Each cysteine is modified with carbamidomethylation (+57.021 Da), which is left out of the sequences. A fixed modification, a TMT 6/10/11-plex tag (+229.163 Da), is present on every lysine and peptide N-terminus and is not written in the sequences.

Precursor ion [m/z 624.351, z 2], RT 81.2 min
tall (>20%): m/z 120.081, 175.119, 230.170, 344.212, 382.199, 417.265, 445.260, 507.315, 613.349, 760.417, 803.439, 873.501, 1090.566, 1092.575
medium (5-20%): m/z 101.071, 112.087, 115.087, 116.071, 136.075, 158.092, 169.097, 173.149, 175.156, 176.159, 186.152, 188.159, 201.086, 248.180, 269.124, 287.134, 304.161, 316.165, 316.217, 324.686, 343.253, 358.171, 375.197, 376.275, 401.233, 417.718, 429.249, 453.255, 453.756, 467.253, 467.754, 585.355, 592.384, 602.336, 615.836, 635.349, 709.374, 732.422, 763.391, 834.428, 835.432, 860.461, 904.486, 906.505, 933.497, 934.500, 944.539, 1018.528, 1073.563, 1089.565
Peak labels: 175.119 y1+ | 304.161 y2+ | 375.197 y3+ | 635.349 y5+ | 803.439 y7+ | 904.486 y8+ | 344.212 b1+ | 445.260 b2+ | 613.349 b4+ | 760.417 b5+ | 873.501 b6+ | 944.539 b7+ | 158.092 y1-NH3+ | 287.134 y2-NH3+ | 358.171 y3-NH3+ | 316.217 a1+ | 417.265 a2+ | 585.355 a4+ | 732.422 a5+ | 615.836 precursor-NH3++ | 169.097 internal-PA | 201.086 internal-AE | 316.165 internal-PAF | 429.249 internal-PAFL | 112.087 immonium R-NH3 | 120.081 immonium F | 230.170 whole tag
Possible sequences:
1. NTPAFLAER [0.99]
Modifications: only the fixed ones | Share of listed intensity explained: 61% | Bond coverage: 7 of 8 | Observed mass: 1246.687 Da | Residues whose order the peaks leave open: P3-A4
Probably mixed in: RFDDAVVQSDMK, charge 3, m/z 623.67; its peaks: 376.275 y1+ | 507.315 y2+ | 709.374 y4+ | 763.391 b4+ | 834.428 b5+ | 933.497 b6+

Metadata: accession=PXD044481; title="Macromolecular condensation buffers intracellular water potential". The analysed material came from Mus musculus. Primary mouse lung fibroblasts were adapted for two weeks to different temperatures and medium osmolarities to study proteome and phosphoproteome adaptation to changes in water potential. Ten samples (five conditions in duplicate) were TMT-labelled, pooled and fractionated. The sample: material: primary lung fibroblasts; tmt channels: control, hypoosmotic, hyperosmotic, low temperature, high temperature (duplicates) mixed in one run. The proteins were cleaved with trypsin. MS2 spectra: HCD, acquired on Q Exactive.